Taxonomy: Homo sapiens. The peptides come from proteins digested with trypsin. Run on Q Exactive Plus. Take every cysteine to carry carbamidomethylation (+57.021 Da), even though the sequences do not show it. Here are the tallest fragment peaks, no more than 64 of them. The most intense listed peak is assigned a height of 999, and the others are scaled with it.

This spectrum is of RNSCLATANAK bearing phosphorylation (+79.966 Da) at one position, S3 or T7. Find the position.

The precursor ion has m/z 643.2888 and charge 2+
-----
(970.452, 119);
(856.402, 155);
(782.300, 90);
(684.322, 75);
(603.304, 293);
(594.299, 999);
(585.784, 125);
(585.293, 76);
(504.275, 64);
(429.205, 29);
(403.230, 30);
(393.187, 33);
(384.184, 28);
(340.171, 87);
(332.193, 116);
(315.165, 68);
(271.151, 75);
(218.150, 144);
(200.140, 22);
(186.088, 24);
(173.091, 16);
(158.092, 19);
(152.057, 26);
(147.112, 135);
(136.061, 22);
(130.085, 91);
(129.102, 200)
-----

The modification is located at S3, i.e. RNS(ph)CLATANAK. The modification must be on S3, not on T7, to fit y5 at 504.275 and b6 at 782.300.

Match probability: 0.99
Annotated peaks: y1-H2O (129.102), y1-NH3 (130.085), y1 (147.112), int. AN-CO (158.092), int. AT (173.091), int. AN (186.088), y2-H2O (200.140), y2 (218.150), b2 (271.151), y3-NH3 (315.165), y3 (332.193), b3-H3PO4 (340.171), b7-H3PO4^2+ (393.187), y4 (403.230), y5 (504.275), precursor-H3PO4^2+ (594.299), b6-H3PO4 (684.322), b6 (782.300), b8-H3PO4 (856.402), b9-H3PO4 (970.452)